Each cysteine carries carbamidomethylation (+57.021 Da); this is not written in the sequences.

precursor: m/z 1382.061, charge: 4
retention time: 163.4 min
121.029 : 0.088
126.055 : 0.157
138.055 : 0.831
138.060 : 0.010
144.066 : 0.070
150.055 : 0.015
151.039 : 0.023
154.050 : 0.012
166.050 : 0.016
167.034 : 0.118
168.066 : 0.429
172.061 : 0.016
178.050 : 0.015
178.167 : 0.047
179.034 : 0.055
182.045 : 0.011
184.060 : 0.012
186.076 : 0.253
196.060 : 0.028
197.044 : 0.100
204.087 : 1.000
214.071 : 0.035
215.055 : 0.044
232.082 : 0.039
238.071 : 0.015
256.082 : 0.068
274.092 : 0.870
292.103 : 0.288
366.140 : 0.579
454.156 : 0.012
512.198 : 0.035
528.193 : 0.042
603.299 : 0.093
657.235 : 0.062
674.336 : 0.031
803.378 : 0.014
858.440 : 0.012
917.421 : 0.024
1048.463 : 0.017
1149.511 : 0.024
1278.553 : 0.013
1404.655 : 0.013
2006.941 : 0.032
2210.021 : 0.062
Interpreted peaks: [(603.299, "y(5)"), (674.336, "y(6)"), (803.378, "y(7)"), (917.421, "y(8)"), (1048.463, "y(9)"), (1149.511, "y(10)"), (1278.553, "y(11)"), (858.440, "b(8)"), (1404.655, "b(13)"), (138.055, "HexNAc fragment oxonium"), (144.066, "HexNAc fragment oxonium"), (168.066, "HexNAc-2H2O oxonium"), (186.076, "HexNAc-H2O oxonium"), (204.087, "HexNAc oxonium"), (274.092, "NeuAc-H2O oxonium"), (292.103, "NeuAc oxonium"), (366.140, "HexHexNAc oxonium"), (512.198, "HexHexNAcFuc oxonium"), (528.193, "Hex2HexNAc oxonium"), (657.235, "HexHexNAcNeuAc oxonium"), (2006.941, "Y0"), (2210.021, "Y1")]
Sequences that fit:
#1 AVISMLNETMNEAPEETK carrying about 3518 Da of N-glycan of unsettled composition [high]

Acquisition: The sample: organism: Mus musculus; material: brain; treatment: untreated; extract: C18 desalting, MAX then HILIC glycopeptide enrichment. Peptides were generated by digestion with trypsin. Note that the data were acquired on Orbitrap Fusion Lumos with HCD fragmentation.